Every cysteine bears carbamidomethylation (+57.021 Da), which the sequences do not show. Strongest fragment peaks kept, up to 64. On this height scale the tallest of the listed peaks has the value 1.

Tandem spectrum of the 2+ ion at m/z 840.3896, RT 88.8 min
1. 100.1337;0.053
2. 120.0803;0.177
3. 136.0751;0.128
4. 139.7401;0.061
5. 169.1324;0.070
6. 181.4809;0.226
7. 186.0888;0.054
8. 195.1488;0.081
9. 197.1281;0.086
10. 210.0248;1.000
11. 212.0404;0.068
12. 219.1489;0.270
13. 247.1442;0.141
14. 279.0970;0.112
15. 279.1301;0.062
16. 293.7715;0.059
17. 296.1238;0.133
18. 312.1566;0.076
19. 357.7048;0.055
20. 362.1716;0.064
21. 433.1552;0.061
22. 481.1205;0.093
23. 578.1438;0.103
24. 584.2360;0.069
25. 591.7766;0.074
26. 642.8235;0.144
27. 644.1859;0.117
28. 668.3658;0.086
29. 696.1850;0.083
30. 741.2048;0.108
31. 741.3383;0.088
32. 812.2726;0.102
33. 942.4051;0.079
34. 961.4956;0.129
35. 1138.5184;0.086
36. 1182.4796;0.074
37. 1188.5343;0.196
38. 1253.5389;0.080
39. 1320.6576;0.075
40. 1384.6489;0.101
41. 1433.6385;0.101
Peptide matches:
1. FVDGLM(ox)IHSGDPVNY | 70%
Measured neutral mass: 1678.765 Da
Fragment ions:
| m/z | ion |
|---|---|
| 296.1238 | y2 |
| 1433.6385 | y13 |
| 247.1442 | b2 |
| 362.1716 | b3 |
| 1188.5343 | b11 |
| 1384.6489 | b13 |
| 279.0970 | y2-NH3 |
| 1320.6576 | b13-CH4SO |
| 741.3383 | b14-NH3 2+ |
| 219.1489 | a2 |
| 312.1566 | internal DPV |
| 120.0803 | immonium F |
| 136.0751 | immonium Y |

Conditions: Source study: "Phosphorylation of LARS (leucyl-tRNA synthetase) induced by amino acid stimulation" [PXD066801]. The specimen is from Homo sapiens. The sample: strain: HEK293T; material: cells; genotype: overexpression of FLAG-tagged LARS; extract: anti-FLAG affinity purification, in-gel digest of LARS band. The protease here was trypsin. Recorded on Orbitrap Eclipse.